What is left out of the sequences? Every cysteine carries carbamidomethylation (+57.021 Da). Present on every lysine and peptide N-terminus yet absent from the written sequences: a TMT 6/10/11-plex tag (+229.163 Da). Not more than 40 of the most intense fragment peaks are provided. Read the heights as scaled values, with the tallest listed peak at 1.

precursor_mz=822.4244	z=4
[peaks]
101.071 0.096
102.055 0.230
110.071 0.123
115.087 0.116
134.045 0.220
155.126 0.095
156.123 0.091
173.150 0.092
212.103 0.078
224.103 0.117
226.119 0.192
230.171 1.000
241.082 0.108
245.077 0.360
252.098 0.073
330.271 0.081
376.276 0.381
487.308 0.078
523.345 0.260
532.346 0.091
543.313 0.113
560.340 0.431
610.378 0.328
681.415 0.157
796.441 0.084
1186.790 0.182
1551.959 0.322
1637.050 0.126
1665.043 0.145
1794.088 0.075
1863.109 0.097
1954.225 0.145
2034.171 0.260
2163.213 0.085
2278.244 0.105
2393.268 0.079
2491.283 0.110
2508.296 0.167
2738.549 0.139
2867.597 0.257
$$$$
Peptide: QKNKPGPNIES(+79.97)GNEDDDASFK
Confidence: 0.99
Modifications: phosphorylation on S11 | Molecular formula: C127[13C]16H229N32[15N]4O49P | Precursor error: -0.2 ppm | Share of listed intensity explained: 57% | Backbone bonds with an ion: 9 of 20 | Species: Homo sapiens | Precursor neutral mass: 3285.668 Da | Termini: one end was not made by the enzyme | Residues the ladder does not order: Q1-K4, P5-N8, S11-D16
Annotated peaks:
- 376.276: y(1)+
- 523.345: y(2)+
- 610.378: y(3)+
- 681.415: y(4)+
- 796.441: y(5)+
- 1186.790: b(4)+
- 1551.959: b(8)+
- 1665.043: b(9)+
- 1794.088: b(10)+
- 1863.109: b(11)-H3PO4+
- 2034.171: b(13)-H3PO4+
- 2163.213: b(14)-H3PO4+
- 2278.244: b(15)-H3PO4+
- 2393.268: b(16)-H3PO4+
- 2508.296: b(17)-H3PO4+
- 1637.050: a(9)+
- 101.071: imm. Q
- 102.055: imm. E
- 230.171: cleaved tag

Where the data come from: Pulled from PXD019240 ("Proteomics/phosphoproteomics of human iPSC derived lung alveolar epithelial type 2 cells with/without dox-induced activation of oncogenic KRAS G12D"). Origin (species): Homo sapiens. Recorded for this sample: strain: iPSC line with NKX2-1 GFP and SFTPC tdTomato reporters; material: iPSC-derived alveolar epithelial type 2 cells; genotype: doxycycline-inducible KRAS G12D in AAVS1; extract: phosphopeptide enrichment; tmt mix: doxycycline vs vehicle. Protein digestion was performed with trypsin. Measurements were performed with Q Exactive HF-X as the instrument. Charge deconvolution was applied to those fragments whose charge was readable.